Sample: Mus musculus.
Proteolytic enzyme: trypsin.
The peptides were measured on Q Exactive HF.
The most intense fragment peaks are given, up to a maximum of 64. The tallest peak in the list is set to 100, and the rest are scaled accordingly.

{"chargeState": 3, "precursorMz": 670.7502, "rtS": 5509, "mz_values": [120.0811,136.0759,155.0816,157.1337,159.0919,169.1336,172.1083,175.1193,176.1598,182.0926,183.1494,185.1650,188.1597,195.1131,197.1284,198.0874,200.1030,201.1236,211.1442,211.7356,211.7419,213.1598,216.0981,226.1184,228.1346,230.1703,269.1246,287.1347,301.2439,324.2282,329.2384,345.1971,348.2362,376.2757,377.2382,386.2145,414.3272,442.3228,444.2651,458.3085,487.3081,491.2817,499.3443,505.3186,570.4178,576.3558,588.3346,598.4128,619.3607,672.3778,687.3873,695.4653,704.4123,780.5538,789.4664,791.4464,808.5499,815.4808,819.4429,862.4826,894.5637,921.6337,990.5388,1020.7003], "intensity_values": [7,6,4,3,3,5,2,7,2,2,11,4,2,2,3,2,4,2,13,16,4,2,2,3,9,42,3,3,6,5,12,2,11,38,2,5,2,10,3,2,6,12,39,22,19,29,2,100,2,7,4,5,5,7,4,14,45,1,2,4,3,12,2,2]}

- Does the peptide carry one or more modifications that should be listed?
  Yes, it has a TMT 6/10/11-plex tag on the N-terminus and a TMT 6/10/11-plex tag on K15.

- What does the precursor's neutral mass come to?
  Computed: 2009.229 Da. Method: (m/z − 1.00728) × 3.

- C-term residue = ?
  K, lysine.

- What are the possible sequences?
  [+229.1629]-VLGVPIIVQASQAEK[+229.1629] (very strong, 99%)

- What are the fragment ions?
  169.1336,int. VP-CO
172.1083,int. QA-CO
183.1494,int. PI-CO
185.1650,int. IV-CO
197.1284,int. VP
198.0874,int. SQ-H2O
200.1030,int. QA
211.1442,int. PI
213.1598,int. IV
216.0981,int. SQ
228.1346,int. VQ
230.1703,tag ion
269.1246,int. QAS-H2O
287.1347,int. QAS
301.2439,a1
324.2282,int. PII
329.2384,b1
376.2757,y1
414.3272,a2
442.3228,b2
487.3081,y2-H2O
499.3443,b3
505.3186,y2
570.4178,a4
576.3558,y3
598.4128,b4
687.3873,y4-NH3
695.4653,b5
704.4123,y4
780.5538,a6
791.4464,y5
808.5499,b6
862.4826,y6
921.6337,b7
990.5388,y7
1020.7003,b8

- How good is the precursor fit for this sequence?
  The expected m/z is 670.7503, making the error -0.1 ppm.

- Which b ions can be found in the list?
  b1, b2, b3, b4, b5, b6, b7 and b8.

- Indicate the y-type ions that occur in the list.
  y1, y2, y3, y4, y5, y6 and y7.

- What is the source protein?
  RNA-binding protein 39 (Rbm39, Q8VH51), residues 218 to 232.